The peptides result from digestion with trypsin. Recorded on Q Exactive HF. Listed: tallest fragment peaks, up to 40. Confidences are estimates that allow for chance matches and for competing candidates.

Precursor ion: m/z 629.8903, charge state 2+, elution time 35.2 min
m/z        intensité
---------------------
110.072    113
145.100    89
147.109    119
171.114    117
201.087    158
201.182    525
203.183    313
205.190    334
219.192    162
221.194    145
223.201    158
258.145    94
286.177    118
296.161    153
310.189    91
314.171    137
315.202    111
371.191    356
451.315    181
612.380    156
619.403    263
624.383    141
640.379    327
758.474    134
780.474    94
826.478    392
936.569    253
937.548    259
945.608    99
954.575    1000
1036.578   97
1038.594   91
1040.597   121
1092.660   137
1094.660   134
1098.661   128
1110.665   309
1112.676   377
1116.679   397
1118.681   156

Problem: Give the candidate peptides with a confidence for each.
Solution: (+42.01)-ASLGLRPAK(+304.21)
Probability correct: 99%

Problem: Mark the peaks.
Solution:
- 451.315: y1 +K(+304.21)
- 619.403: y3 +PA
- 945.608: y6 +GLR
- 201.087: b2 +(+42.01)-AS
- 314.171: b3 +L
- 371.191: b4 +G
- 640.379: b6 +LR
- 758.474: y4-NH3
- 296.161: b3-H2O
- 286.177: a3
- 612.380: a6
- 258.145: int. SLG

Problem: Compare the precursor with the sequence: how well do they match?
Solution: The calculated m/z equals 629.8929; accordingly, the error equals -4.1 ppm.

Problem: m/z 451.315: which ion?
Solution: m/z 451.315: y1, the last residue (K), charge 1+.